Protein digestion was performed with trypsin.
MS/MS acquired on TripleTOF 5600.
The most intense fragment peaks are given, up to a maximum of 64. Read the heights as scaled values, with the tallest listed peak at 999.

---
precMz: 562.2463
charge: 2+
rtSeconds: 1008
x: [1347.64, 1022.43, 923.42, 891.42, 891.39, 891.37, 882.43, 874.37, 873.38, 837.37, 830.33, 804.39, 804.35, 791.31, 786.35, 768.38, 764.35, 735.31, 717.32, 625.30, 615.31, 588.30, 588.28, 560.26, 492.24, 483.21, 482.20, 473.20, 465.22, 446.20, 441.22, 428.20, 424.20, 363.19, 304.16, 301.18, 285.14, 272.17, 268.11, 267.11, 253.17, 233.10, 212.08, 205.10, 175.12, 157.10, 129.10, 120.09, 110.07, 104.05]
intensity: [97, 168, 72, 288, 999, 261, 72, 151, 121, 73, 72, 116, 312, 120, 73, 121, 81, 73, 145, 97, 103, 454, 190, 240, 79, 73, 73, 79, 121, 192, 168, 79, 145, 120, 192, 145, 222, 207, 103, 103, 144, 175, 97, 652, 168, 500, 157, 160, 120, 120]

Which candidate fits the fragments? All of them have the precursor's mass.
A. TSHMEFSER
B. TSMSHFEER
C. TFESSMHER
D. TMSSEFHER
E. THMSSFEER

TMSSEFHER (D). b and y ions that find a matching peak: 3 for A, 5 for B, 4 for C, 10 for D and 3 for E.

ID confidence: almost certain
Annotation:
175.12,y_1
304.16,y_2
441.22,y_3
588.30,y_4
717.32,y_5
804.35,y_6
891.39,y_7
446.20,y_7(2+)
1022.43,y_8
233.10,b_2
424.20,y_3-NH3
786.35,y_6-H2O
873.38,y_7-H2O
874.37,y_7-NH3
205.10,a_2
104.05,immonium M
110.07,immonium H